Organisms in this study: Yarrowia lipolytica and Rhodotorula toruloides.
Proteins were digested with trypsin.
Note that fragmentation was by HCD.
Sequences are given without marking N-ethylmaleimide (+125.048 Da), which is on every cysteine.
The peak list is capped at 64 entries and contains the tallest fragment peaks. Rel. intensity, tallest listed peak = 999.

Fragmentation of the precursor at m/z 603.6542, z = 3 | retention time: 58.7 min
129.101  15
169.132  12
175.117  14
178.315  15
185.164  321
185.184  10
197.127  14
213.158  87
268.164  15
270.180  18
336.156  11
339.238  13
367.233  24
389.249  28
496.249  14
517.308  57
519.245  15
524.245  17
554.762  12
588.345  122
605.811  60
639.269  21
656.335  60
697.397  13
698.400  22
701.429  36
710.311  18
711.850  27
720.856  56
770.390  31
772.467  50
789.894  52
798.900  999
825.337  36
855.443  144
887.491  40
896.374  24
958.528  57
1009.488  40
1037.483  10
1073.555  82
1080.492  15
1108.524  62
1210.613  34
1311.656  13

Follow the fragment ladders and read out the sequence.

Converting the precursor at m/z 603.6542 (3+) to neutral mass gives 1807.941 Da.

Stepping through the y ions from the C-terminus, beginning from water plus a proton (19.018):
y1 175.117: +156.099 = R
y3 389.249: +214.132 = possibly L/I + T (order not shown)
y4 517.308: +128.059 = Q
y5 588.345: +71.037 = A
y6 701.429: +113.084 = L/I
y7 772.467: +71.038 = A
y8 887.491: +115.024 = D
y9 958.528: +71.037 = A
y10 1073.555: +115.027 = D
y11 1210.613: +137.058 = H
y12 1311.656: +101.043 = T
From the last y ion up to MH+: 497.29 = residues not identified by this step

The b ions, taken from the N-terminus, build up from a proton (1.007):
b2 213.158: +212.151 = possibly L/I + V (order not shown)
b3 270.180: +57.022 = G
b? 1037.483: +767.303 = residues not identified by this step
b? 1108.524: +71.041 = A

Between the cleavages of b 270.180 and y 1311.656, by the precursor mass: 228.12 = possibly D + L/I, or E + V (order not shown)

These singly charged ions give only part of the sequence: <gap 212.151>G<gap 228.12>THDADALAQ<gap 214.132>R. L stands for leucine or isoleucine, which have the same mass.

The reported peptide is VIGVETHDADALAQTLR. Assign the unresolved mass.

- VI: calculated 212.152, observed 212.151
- VE: calculated 228.111, observed 228.12
- TL: calculated 214.132, observed 214.132
Its calculated mass is 1807.943 Da, and the precursor gives 1807.941.

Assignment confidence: secure
Fragment assignments: y1 +R at 175.117; y3 +TL at 389.249; y4 +Q at 517.308; y5 +A at 588.345; y6 +L at 701.429; y7 +A at 772.467; y8 +D at 887.491; y9 +A at 958.528; y10 +D at 1073.555; y11 +H at 1210.613; y11²⁺ at 605.811; y12 +T at 1311.656; y12²⁺ at 656.335; y13²⁺ +E at 720.856; y14²⁺ +V at 770.390; y15²⁺ +G at 798.900; y16²⁺ +I at 855.443; b2 +VI at 213.158; b3 +G at 270.180; b10 at 1037.483; b10²⁺ at 519.245; b11 +A at 1108.524; b11²⁺ at 554.762; y13-H2O²⁺ at 711.850; y15-H2O²⁺ at 789.894; a2 at 185.164; a10 at 1009.488